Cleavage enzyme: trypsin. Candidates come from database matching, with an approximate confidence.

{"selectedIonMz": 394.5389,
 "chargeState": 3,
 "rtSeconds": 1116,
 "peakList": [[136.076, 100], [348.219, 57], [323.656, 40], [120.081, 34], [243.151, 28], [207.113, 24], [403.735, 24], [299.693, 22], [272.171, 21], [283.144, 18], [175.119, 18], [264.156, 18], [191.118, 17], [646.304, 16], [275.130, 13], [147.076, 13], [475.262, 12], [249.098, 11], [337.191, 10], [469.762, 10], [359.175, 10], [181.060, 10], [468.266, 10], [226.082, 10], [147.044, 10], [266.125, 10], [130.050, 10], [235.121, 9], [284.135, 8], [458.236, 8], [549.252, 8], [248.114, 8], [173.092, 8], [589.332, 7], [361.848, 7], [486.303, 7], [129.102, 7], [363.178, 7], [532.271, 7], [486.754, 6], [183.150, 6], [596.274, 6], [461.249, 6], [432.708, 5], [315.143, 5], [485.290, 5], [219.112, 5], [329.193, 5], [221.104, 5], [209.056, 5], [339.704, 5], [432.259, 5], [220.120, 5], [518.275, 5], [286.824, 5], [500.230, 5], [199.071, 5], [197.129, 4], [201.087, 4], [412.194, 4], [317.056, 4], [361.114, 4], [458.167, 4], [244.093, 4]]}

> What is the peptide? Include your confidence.
ENNEPIGRPR
Confidence: 99%

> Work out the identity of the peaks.
y1 (175.119) | y2 (272.171) | y4 (485.290) | y4 2+ (243.151) | y5 2+ (299.693) | y6 2+ (348.219) | y8 2+ (469.762) | b2 (244.093) | y4-NH3 (468.266) | y6-NH3 2+ (339.704) | y7-H2O 2+ (403.735) | y8-NH3 2+ (461.249) | y9-NH3 2+ (518.275) | b2-H2O (226.082)

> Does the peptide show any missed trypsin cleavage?
None present.

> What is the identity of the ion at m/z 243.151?
The peak at m/z 243.151 is y4 2+: the last 4 residues (GRPR), charge 2+.

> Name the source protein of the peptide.
Citrate synthase (gltA, A0A918PM24, Echinicola pacifica), residues 402 to 411 (shared; other genes: 1).